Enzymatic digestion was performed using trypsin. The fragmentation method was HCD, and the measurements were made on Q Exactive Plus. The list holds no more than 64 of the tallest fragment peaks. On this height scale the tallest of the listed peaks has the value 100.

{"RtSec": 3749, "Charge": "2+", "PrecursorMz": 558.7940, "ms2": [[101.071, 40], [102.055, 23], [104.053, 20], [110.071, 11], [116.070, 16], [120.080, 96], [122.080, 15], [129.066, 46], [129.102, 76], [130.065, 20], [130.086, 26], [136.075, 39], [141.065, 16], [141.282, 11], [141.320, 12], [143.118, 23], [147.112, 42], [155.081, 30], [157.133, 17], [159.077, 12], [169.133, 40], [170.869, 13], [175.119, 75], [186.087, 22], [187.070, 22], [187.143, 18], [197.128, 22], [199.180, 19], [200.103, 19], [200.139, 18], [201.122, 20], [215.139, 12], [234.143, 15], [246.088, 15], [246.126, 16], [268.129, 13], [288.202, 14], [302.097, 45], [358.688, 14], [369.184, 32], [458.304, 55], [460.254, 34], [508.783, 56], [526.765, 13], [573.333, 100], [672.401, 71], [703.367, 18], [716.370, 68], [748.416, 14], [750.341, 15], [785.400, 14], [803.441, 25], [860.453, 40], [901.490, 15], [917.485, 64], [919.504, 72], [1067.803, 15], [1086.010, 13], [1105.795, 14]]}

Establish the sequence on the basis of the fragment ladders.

The precursor has m/z 558.7940 and charge 2+, which gives a neutral mass of 1115.573 Da.

From the C-terminus, the y series, with water plus one proton (19.018) as its origin:
y1 175.119: +156.101 = R
y2 288.202: +113.083 = L/I
y4 458.304: +170.102 = a gap that may be A + V, or G + L/I (this step gives no order)
y5 573.333: +115.029 = perhaps D
y6 672.401: +99.068 = V
y7 803.441: +131.040 = M
y8 860.453: +57.012 = G
y9 917.485: +57.032 = G
From: last y ion; to: whole peptide (MH+); difference: 199.10 = a gap that may be A + Q (this step gives no order)

b ladder, read from the N-terminal end, beginning with a proton (1.007):
b ion 129.066: +128.059 = a gap that may be Q, or A + G (this step gives no order)
b ion 200.103: +71.037 = A

Reading, N- to C-terminus: (128.059 Da)AGGMV(115.029 Da)(170.102 Da)LR (unresolved stretches are given as masses). Any L could be I.

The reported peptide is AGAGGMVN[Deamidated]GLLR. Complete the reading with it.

128.059: AG, 128.059 by calculation
115.029: N[Deamidated], 115.027 by calculation
170.102: GL, 170.106 by calculation
Peptide mass: 1115.576 Da (calculated).

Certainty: 99%
Fragment annotation:
175.119,y1
288.202,y2
458.304,y4
573.333,y5
672.401,y6
803.441,y7
860.453,y8
917.485,y9
129.066,b2
200.103,b3
101.071,a2
186.087,internal-GAG
246.088,internal-GGM
104.053,imm M